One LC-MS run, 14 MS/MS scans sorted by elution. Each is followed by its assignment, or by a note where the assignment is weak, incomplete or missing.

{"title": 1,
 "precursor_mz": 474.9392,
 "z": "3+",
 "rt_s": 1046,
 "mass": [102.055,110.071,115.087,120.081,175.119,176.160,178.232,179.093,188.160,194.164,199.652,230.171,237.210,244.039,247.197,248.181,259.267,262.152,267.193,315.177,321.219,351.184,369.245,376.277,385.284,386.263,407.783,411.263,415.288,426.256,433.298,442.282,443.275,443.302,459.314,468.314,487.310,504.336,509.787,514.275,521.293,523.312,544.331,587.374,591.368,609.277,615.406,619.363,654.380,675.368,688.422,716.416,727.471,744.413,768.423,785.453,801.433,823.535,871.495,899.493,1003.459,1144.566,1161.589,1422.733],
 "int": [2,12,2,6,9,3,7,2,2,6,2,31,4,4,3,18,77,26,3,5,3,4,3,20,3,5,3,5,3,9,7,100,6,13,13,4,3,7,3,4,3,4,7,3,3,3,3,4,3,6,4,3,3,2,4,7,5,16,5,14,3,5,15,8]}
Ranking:
  K(tmt)GEAEGVM(ox)K(tmt), probability 80%
  (tmt)-KGEAEGVM(ox)K(tmt), probability 5%
  other, probability 15%
Peak identities, assuming the first:
- 102.055: immonium E
- 230.171: tag ion
- 376.277: y1
- 415.288: b2
- 459.314: y2-CH4SO
- 523.312: y2
- 544.331: b3
- 615.406: y4-CH4SO
- 716.416: a5
- 744.413: b5
- 801.433: b6

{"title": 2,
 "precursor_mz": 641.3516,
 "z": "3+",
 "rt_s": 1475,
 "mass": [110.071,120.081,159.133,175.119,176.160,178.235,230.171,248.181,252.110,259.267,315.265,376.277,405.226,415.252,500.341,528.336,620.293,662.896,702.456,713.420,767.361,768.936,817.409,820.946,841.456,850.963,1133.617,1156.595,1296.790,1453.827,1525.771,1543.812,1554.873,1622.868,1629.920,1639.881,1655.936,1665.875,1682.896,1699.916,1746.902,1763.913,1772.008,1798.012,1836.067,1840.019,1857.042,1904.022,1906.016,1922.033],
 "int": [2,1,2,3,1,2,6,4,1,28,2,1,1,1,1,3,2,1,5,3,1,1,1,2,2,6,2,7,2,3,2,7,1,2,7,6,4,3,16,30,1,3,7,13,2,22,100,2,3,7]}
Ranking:
  (tmt)-K(tmt)DK(tmt)NEEM(ox)FR with a sodium ion in place of a proton (+21.982 Da) (unlocalised), probability 40%
  other, probability 60%
Peak identities:
- 120.081: immonium F
- 175.119: y1
- 230.171: tag ion
- 405.226: y3-CH4SO
- 662.896: b5(2+)
- 702.456: b2
- 1156.595: y7-CH4SO
- 1453.827: b6
- 1922.033: precursor

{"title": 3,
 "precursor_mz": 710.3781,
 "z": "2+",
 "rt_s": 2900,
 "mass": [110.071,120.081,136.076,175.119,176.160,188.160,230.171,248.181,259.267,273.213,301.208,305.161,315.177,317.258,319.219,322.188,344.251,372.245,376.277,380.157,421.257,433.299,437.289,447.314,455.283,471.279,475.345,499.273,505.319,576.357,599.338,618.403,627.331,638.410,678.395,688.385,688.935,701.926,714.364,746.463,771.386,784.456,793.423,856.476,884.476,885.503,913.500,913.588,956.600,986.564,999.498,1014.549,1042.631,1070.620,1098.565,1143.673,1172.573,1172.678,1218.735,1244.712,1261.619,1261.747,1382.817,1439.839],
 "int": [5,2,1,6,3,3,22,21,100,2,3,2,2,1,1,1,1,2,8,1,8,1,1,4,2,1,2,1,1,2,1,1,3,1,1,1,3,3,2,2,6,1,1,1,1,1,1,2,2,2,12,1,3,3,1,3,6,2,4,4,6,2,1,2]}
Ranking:
  (tmt)-Q(-nh3)SAQSGIDVFR, probability 60%
  (tmt)-QSAQ(-nh3)SGIDVFR, probability 10%
  other, probability 30%
Peak identities, assuming the first:
- 120.081: immonium F
- 175.119: y1
- 230.171: tag ion
- 305.161: y2-NH3
- 322.188: y2
- 421.257: y3
- 471.279: a3
- 499.273: b3
- 599.338: a4
- 627.331: b4
- 688.385: y6-H2O
- 714.364: b5
- 771.386: b6
- 793.423: y7
- 856.476: a7
- 884.476: b7
- 999.498: b8
- 1098.565: b9

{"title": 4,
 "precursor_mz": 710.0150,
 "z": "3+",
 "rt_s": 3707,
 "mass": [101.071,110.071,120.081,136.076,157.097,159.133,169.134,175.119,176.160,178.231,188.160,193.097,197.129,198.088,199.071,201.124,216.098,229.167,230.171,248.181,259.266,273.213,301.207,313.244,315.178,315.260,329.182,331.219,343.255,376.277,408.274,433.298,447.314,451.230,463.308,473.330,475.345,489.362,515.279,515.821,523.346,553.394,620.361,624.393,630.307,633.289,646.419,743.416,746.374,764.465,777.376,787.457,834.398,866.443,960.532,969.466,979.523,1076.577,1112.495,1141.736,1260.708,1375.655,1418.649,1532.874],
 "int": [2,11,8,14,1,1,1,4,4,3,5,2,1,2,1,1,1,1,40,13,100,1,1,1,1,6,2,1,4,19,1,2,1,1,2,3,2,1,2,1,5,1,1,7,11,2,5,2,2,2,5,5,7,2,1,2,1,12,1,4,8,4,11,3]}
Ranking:
  (tmt)-GGGGGN(deam)FGYN(deam)TQYTFK(tmt), probability 95%
PTMs: a TMT 6/10/11-plex tag on the N-terminus, deamidation on N6, deamidation on N10 and a TMT 6/10/11-plex tag on K16; Chemical formula: C91[13C]8H140N20[15N]2O30; Theoretical neutral mass: 2127.0315 Da; Backbone bonds with an ion: 9 of 15; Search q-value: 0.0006
Peak identities:
- 101.071: immonium Q
- 120.081: immonium F
- 136.076: immonium Y
- 230.171: tag ion
- 376.277: y1
- 515.279: b5
- 523.346: y2
- 624.393: y3
- 630.307: b6
- 777.376: b7
- 787.457: y4
- 834.398: b8
- 1112.495: b10

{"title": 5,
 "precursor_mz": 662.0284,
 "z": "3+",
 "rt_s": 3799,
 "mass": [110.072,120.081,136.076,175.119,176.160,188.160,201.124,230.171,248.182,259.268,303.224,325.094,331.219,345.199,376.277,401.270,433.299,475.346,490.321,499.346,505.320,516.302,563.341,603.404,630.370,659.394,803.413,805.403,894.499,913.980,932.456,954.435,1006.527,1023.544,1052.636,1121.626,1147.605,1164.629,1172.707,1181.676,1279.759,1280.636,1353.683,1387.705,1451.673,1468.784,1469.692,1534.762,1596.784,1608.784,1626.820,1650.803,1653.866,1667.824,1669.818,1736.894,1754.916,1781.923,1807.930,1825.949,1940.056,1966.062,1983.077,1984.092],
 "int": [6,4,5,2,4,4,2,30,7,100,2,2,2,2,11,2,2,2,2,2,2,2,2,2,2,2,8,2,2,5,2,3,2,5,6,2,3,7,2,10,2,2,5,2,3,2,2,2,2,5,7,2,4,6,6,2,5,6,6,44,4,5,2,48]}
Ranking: no confident match

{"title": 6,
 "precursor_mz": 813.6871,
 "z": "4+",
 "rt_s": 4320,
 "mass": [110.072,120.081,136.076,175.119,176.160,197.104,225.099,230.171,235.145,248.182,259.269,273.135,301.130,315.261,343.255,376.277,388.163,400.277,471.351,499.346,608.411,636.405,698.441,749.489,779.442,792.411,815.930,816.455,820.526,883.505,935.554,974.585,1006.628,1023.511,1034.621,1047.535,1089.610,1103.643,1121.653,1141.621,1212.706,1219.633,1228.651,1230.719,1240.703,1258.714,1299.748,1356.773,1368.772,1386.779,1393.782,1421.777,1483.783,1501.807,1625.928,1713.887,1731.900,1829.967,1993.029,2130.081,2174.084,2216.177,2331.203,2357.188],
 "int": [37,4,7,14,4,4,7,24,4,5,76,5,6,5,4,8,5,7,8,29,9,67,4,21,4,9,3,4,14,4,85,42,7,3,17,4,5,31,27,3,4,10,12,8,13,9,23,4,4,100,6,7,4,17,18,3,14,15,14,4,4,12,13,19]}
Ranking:
  (tmt)-LGVHIADVSHYVTEN(deam)SPIDK(tmt)EALER, probability 99%
PTMs: a TMT 6/10/11-plex tag on the N-terminus, deamidation on N15 and a TMT 6/10/11-plex tag on K20; Chemical formula: C138[13C]8H233N35[15N]2O46; Theoretical neutral mass: 3250.7240 Da; Backbone bonds with an ion: 19 of 24; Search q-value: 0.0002
Peak identities:
- 110.072: immonium H
- 136.076: immonium Y
- 175.119: y1
- 197.104: SH-CO internal
- 225.099: SH internal
- 230.171: tag ion
- 273.135: HY-CO internal
- 301.130: HY internal
- 315.261: a1
- 343.255: b1
- 388.163: SHY internal
- 400.277: b2
- 471.351: a3
- 499.346: b3
- 608.411: a4
- 636.405: b4
- 749.489: b5
- 815.930: y12(2+)
- 820.526: b6
- 883.505: PIDK(tmt)EA internal
- 935.554: b7
- 974.585: y6
- 1006.628: a8
- 1034.621: b8
- 1089.610: y7
- 1103.643: b9-H2O
- 1121.653: b9
- 1230.719: a10
- 1240.703: b10-H2O
- 1258.714: b10
- 1299.748: y9
- 1368.772: y10-H2O
- 1386.779: y10
- 1393.782: a11
- 1421.777: b11
- 1501.807: y11
- 1713.887: y13-H2O
- 1731.900: y13

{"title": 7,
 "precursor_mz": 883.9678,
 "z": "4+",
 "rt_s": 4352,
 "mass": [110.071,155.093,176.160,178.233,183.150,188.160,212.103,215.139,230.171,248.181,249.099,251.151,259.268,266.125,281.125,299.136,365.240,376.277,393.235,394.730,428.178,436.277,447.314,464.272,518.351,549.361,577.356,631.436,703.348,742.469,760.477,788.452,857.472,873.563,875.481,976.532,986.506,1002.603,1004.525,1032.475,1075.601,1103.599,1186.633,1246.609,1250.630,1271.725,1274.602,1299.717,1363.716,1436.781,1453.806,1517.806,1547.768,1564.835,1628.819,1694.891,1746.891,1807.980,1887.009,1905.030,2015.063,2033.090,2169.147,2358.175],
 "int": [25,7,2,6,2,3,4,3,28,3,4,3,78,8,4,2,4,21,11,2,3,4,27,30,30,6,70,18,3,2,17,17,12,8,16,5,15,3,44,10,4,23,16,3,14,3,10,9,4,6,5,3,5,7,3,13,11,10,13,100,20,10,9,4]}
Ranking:
  (tmt)-YALPNSEVM(ox)IHQPLGGAQGQATEIEIAAK(tmt), carrying a sodium ion in place of a proton (+21.982 Da) at an undetermined site, probability 90%
Peak identities:
- 110.071: immonium H
- 212.103: PN internal
- 230.171: tag ion
- 251.151: IH internal
- 266.125: HQ internal
- 281.125: PNS-H2O internal
- 299.136: PNS internal
- 365.240: a1
- 376.277: y1
- 393.235: b1
- 428.178: PNSE internal
- 436.277: a2
- 447.314: y2
- 464.272: b2
- 518.351: y3
- 549.361: a3
- 577.356: b3
- 631.436: y4
- 742.469: y5-H2O
- 760.477: y5
- 788.452: b5
- 857.472: b6-H2O
- 873.563: y6
- 875.481: b6
- 976.532: a7
- 1004.525: b7
- 1075.601: a8
- 1103.599: b8
- 1186.633: b9-CH4SO
- 1250.630: b9
- 1299.717: b10-CH4SO
- 1363.716: b10
- 1436.781: b11-CH4SO
- 1564.835: b12-CH4SO
- 1694.891: y15
- 1807.980: y16
- 1887.009: y17-H2O
- 1905.030: y17
- 2015.063: y18-H2O
- 2033.090: y18

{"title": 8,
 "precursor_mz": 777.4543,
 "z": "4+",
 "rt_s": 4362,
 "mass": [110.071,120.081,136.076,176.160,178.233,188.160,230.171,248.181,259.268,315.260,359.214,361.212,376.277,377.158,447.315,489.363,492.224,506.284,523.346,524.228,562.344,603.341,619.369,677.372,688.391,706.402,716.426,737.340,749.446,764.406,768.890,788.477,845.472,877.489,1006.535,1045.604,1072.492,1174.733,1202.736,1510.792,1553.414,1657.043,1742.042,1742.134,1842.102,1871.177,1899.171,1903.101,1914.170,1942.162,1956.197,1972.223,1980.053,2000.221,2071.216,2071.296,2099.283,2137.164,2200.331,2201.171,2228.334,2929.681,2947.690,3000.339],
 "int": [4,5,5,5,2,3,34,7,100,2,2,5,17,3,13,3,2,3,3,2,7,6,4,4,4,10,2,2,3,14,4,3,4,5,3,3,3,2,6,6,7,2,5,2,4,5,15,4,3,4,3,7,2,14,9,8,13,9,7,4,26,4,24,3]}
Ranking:
  (tmt)-MIEIEK(tmt)PK(tmt)IETVEISDDAK(tmt) as its M+2 isotope, probability 99%
PTMs: a TMT 6/10/11-plex tag on the N-terminus, a TMT 6/10/11-plex tag on K6, a TMT 6/10/11-plex tag on K8 and a TMT 6/10/11-plex tag on K19; Chemical formula: C127[13C]16H242N26[15N]4O42S; Theoretical neutral mass: 3103.7862 Da; Backbone bonds with an ion: 15 of 18; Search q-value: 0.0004
Peak identities:
- 230.171: tag ion
- 361.212: b1
- 376.277: y1
- 447.315: y2
- 562.344: y3
- 603.341: b3
- 677.372: y4
- 716.426: b4
- 764.406: y5
- 845.472: b5
- 877.489: y6
- 1006.535: y7
- 1174.733: a6
- 1202.736: b6
- 1657.043: b8
- 1871.177: a10
- 1899.171: b10
- 1903.101: y13
- 1972.223: a11
- 2000.221: b11
- 2071.296: a12
- 2099.283: b12
- 2200.331: a13
- 2228.334: b13

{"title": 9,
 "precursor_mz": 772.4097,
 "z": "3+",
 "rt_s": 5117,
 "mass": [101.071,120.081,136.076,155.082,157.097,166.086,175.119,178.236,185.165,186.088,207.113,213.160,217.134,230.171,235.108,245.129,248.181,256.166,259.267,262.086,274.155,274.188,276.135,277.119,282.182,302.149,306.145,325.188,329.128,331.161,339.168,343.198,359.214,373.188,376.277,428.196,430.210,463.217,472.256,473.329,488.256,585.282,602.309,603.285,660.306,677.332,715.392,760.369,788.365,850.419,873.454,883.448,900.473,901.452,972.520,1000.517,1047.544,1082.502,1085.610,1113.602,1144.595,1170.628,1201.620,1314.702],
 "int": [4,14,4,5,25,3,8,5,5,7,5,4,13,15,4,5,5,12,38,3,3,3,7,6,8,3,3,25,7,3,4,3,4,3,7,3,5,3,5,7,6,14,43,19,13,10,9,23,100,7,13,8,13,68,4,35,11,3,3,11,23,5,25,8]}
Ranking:
  (tmt)-EEDGQLVLGPFQGLPAC(cam)VR as its M+1 isotope, probability 99%
PTMs: a TMT 6/10/11-plex tag on the N-terminus and carbamidomethylation on C17; Chemical formula: C99[13C]4H165N26[15N]O31S; Theoretical neutral mass: 2313.1990 Da; Backbone bonds with an ion: 15 of 18; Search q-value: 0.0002
Peak identities:
- 101.071: immonium Q
- 120.081: immonium F
- 155.082: GP internal
- 175.119: y1
- 185.165: LV-CO internal
- 186.088: GQ internal
- 213.160: LV internal
- 217.134: PF-CO internal
- 230.171: tag ion
- 245.129: PF internal
- 274.188: y2
- 276.135: FQ internal
- 282.182: LPA internal
- 302.149: GPF internal
- 329.128: PAC(cam) internal
- 359.214: b1
- 373.188: PFQ internal
- 428.196: PAC(cam)V internal
- 430.210: GPFQ internal
- 488.256: b2
- 602.309: y5
- 603.285: b3
- 660.306: b4
- 715.392: y6
- 760.369: a5
- 788.365: b5
- 873.454: a6
- 900.473: y8
- 901.452: b6
- 972.520: a7
- 1000.517: b7
- 1047.544: y9
- 1085.610: a8
- 1113.602: b8
- 1144.595: y10
- 1170.628: b9
- 1201.620: y11
- 1314.702: y12

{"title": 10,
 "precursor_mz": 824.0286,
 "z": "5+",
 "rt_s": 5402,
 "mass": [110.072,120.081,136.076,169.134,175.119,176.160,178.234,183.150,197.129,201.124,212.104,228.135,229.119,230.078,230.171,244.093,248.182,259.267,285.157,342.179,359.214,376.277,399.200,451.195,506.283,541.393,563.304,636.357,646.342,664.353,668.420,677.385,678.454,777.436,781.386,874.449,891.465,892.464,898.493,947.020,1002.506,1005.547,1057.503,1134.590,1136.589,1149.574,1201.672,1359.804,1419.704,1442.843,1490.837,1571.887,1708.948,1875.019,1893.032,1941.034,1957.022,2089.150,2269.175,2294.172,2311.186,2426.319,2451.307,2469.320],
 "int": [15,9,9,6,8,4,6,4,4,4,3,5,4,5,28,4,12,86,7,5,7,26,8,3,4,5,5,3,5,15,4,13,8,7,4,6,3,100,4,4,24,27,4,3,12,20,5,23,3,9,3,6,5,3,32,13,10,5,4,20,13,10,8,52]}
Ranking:
  (tmt)-EFGTLDIMINNAGLENPVPSHEM(ox)PLK(tmt)DWDK(tmt) as its M+2 isotope, probability 40%
  (tmt)-EFGTLDIM(ox)IN(deam)NAGLENPVPSHEMPLK(tmt)DWDK(tmt) as its M+1 isotope, probability 15%
  (tmt)-EFGTLDIM(ox)INN(deam)AGLENPVPSHEMPLK(tmt)DWDK(tmt) as its M+1 isotope, probability 10%
  (tmt)-EFGTLDIM(ox)INNAGLEN(deam)PVPSHEMPLK(tmt)DWDK(tmt) as its M+1 isotope, probability 10%
  other, probability 25%
Peak identities, assuming the first:
- 110.072: immonium H
- 120.081: immonium F
- 230.171: tag ion
- 342.179: INN internal
- 359.214: b1
- 376.277: y1
- 451.195: PSHE internal
- 506.283: b2
- 563.304: b3
- 636.357: a4
- 646.342: b4-H2O
- 664.353: b4
- 677.385: y3
- 777.436: b5
- 874.449: b6-H2O
- 892.464: b6
- 1005.547: b7
- 1136.589: b8
- 1359.804: y7
- 1442.843: y8-CH4SO
- 1571.887: y9-CH4SO
- 1708.948: y10-CH4SO
- 1893.032: y12-CH4SO
- 1957.022: y12
- 2089.150: y14-CH4SO

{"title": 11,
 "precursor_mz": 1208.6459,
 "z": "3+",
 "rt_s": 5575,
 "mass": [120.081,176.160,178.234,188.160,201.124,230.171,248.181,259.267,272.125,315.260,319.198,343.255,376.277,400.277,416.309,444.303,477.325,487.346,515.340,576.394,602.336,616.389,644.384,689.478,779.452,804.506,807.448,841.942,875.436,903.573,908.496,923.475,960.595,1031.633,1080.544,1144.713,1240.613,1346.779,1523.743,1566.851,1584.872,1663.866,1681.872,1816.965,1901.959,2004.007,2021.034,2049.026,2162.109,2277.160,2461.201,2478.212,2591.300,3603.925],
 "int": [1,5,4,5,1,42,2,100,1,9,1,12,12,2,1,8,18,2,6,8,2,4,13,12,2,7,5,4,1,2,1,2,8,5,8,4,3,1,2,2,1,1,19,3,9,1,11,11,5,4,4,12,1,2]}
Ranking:
  (tmt)-LTAEYTGDEK(tmt)DYGFLNSDLAGVDLVTK(tmt) as its M+2 isotope, probability 99%
PTMs: a TMT 6/10/11-plex tag on the N-terminus, a TMT 6/10/11-plex tag on K10 and a TMT 6/10/11-plex tag on K27; Chemical formula: C154[13C]12H260N33[15N]3O53; Theoretical neutral mass: 3620.9070 Da; Backbone bonds with an ion: 22 of 26; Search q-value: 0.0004
Peak identities:
- 120.081: immonium F
- 201.124: VT internal
- 230.171: tag ion
- 272.125: GVD internal
- 315.260: a1
- 343.255: b1
- 376.277: y1
- 416.309: a2
- 444.303: b2
- 477.325: y2
- 487.346: a3
- 515.340: b3
- 576.394: y3
- 602.336: DEK(tmt) internal
- 616.389: a4
- 644.384: b4
- 689.478: y4
- 779.452: a5
- 804.506: y5
- 807.448: b5
- 903.573: y6
- 908.496: b6
- 960.595: y7
- 1031.633: y8
- 1080.544: b8
- 1144.713: y9
- 1346.779: y11
- 1566.851: b10
- 1663.866: b11-H2O
- 1681.872: b11
- 1901.959: b13
- 2021.034: a14
- 2049.026: b14
- 2162.109: b15
- 2461.201: b18-NH3
- 2478.212: b18
- 2591.300: b19

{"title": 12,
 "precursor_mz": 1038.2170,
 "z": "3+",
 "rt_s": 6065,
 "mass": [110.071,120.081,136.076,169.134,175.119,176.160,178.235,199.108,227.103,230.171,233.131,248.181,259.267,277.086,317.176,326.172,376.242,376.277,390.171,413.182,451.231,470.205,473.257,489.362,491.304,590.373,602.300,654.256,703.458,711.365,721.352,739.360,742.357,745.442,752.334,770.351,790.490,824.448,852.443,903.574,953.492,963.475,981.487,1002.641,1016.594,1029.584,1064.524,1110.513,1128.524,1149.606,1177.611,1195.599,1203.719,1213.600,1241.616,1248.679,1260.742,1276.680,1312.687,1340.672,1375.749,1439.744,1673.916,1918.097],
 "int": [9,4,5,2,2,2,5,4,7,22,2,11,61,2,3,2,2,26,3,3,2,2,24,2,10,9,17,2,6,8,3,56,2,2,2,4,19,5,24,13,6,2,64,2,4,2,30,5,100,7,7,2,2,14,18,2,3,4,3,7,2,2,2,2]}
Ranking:
  (tmt)-AGN(deam)EHLEM(ox)IVVPEWGSNVISLVDK(tmt) as its M+1 isotope, probability 90%
PTMs: a TMT 6/10/11-plex tag on the N-terminus, deamidation on N3, oxidation on M8 and a TMT 6/10/11-plex tag on K24; Chemical formula: C133[13C]8H225N31[15N]2O43S; Theoretical neutral mass: 3110.6364 Da; Backbone bonds with an ion: 18 of 23
Peak identities:
- 110.071: immonium H
- 199.108: PE-CO internal
- 227.103: PE internal
- 230.171: tag ion
- 277.086: EM(ox) internal
- 326.172: VPE internal
- 376.277: y1
- 390.171: LEM(ox) internal
- 413.182: PEW internal
- 470.205: PEWG internal
- 473.257: b3
- 491.304: y2
- 590.373: y3
- 602.300: b4
- 703.458: y4
- 711.365: b11-H2O(2+)
- 721.352: b5-H2O
- 739.360: b5
- 790.490: y5
- 824.448: a6
- 852.443: b6
- 903.574: y6
- 953.492: a7
- 963.475: b7-H2O
- 981.487: b7
- 1002.641: y7
- 1064.524: b8-CH4SO
- 1110.513: b8-H2O
- 1128.524: b8
- 1177.611: b9-CH4SO
- 1203.719: y9
- 1241.616: b9
- 1260.742: y10
- 1276.680: b10-CH4SO
- 1312.687: a10
- 1340.672: b10
- 1375.749: b11-CH4SO
- 1439.744: b11

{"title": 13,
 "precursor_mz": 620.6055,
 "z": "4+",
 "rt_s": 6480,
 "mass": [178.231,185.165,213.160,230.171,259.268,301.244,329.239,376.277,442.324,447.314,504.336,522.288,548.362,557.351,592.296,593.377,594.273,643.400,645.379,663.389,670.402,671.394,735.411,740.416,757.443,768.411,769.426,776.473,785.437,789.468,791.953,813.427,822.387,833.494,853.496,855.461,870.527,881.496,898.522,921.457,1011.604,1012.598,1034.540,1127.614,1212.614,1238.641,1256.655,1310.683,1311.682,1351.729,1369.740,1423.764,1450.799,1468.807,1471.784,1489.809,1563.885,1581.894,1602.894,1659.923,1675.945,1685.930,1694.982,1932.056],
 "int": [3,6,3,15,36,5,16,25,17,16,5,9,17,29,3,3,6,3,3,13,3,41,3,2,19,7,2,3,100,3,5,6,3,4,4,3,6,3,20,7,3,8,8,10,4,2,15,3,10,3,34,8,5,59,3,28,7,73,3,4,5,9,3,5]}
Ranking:
  (tmt)-VIDNNIIVLEDLTLDTAK(tmt) plus a sodium ion in place of a proton (+21.982 Da), site not determined, probability 90%
Peak identities:
- 185.165: IV-CO internal
- 213.160: IV internal
- 230.171: tag ion
- 301.244: a1
- 329.239: b1
- 376.277: y1
- 442.324: b2
- 447.314: y2
- 548.362: y3
- 557.351: b3
- 643.400: a4
- 645.379: y4-H2O
- 663.389: y4
- 671.394: b4
- 757.443: a5
- 768.411: b5-NH3
- 776.473: y5
- 785.437: b5
- 870.527: a6
- 881.496: b6-NH3
- 898.522: b6
- 1011.604: b7
- 1127.614: y8
- 1238.641: y9-H2O
- 1256.655: y9
- 1351.729: y10-H2O
- 1369.740: y10
- 1450.799: y11-H2O
- 1468.807: y11
- 1489.809: b11
- 1563.885: y12-H2O
- 1581.894: y12
- 1602.894: b12
- 1685.930: b13-H2O
- 1694.982: y13
- 1932.056: b15

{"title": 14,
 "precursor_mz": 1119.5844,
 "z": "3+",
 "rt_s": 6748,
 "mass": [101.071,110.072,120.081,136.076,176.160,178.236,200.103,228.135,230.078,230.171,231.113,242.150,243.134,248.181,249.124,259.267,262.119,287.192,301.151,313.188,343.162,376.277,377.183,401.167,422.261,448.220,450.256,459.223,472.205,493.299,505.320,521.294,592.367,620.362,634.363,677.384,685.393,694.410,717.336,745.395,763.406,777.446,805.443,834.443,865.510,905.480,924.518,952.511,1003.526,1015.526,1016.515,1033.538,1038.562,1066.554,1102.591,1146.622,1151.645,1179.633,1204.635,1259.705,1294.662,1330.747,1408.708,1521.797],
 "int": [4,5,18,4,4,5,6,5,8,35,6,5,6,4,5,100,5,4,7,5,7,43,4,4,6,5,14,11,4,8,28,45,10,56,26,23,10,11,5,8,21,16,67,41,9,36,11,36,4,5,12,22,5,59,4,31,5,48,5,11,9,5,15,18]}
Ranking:
  (tmt)-GYAVGQFNLN(deam)NLEFTQAILQAAEEEK(tmt), probability 80%
  (tmt)-GYAVGQFNLNN(deam)LEFTQAILQAAEEEK(tmt), probability 10%
Peak identities, assuming the first:
- 101.071: immonium Q
- 120.081: immonium F
- 136.076: immonium Y
- 200.103: QA internal
- 228.135: NL internal
- 230.078: N(deam)N internal
- 230.171: tag ion
- 231.113: FT-H2O internal
- 242.150: LQ internal
- 243.134: LE internal
- 249.124: FT internal
- 262.119: FN internal
- 287.192: b1
- 301.151: TQA internal
- 313.188: QAI internal
- 343.162: NLN(deam) internal
- 376.277: y1
- 377.183: FTQ internal
- 401.167: AAEE internal
- 422.261: a2
- 448.220: FTQA internal
- 450.256: b2
- 472.205: N(deam)NLE internal
- 493.299: a3
- 505.320: y2
- 521.294: b3
- 592.367: a4
- 620.362: b4
- 634.363: y3
- 677.384: b5
- 745.395: y4-H2O
- 763.406: y4
- 777.446: a6
- 805.443: b6
- 834.443: y5
- 905.480: y6
- 924.518: a7
- 952.511: b7
- 1015.526: y7-H2O
- 1016.515: y7-NH3
- 1033.538: y7
- 1038.562: a8
- 1066.554: b8
- 1146.622: y8
- 1151.645: a9
- 1179.633: b9
- 1259.705: y9
- 1294.662: b10
- 1330.747: y10
- 1408.708: b11
- 1521.797: b12

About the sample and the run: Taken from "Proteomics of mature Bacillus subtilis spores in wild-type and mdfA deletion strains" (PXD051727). The biological source of the sample is Bacillus subtilis PY79. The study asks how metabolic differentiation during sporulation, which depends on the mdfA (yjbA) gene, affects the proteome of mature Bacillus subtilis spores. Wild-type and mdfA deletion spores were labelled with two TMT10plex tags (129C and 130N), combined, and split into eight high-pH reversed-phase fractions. Sample details: strain: PY79; material: mature spores; extract: high pH reversed-phase peptide fraction; fraction: 4. Digestion of the proteins employed trypsin. The peptides were measured on Orbitrap Fusion.